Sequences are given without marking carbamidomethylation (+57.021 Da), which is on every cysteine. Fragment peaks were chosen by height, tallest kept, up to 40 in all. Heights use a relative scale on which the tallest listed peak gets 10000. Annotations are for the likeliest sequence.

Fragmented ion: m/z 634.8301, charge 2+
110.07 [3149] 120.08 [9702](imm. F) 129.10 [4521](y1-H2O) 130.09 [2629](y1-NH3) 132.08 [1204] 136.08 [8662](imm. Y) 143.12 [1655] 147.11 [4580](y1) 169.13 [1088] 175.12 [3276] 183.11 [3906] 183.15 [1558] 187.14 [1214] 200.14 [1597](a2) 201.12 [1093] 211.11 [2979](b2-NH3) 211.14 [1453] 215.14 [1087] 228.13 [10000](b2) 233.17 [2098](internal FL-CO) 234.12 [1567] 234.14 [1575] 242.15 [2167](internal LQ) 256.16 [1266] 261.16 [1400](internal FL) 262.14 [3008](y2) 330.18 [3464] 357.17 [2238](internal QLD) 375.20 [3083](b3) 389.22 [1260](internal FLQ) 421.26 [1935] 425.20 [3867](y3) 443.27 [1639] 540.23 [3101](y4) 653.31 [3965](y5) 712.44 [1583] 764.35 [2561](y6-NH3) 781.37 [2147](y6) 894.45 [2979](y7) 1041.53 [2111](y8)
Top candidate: LNFLQLDYDK (near certain, 99%)
Modified residues: none
Formula: C59H89N13O18
Calculated monoisotopic mass: 1267.6449 Da
Intensity explained: 71%
Bonds covered: 8 of 9
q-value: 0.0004
Measured neutral mass: 1267.646 Da
Order taken from the database: L1-N2

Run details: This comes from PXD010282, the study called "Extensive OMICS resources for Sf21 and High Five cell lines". The study's record names Spodoptera frugiperda and Trichoplusia ni. Recorded for this sample: strain: Sf21; material: cells; extract: tryptic peptides, high pH reversed-phase prefractionated; method: MaxQuant Andromeda peak list, HCD FTMS. Protein cleavage by trypsin. Peaks come from MaxQuant's processed lists, in which most multiply charged fragments are given as 1+.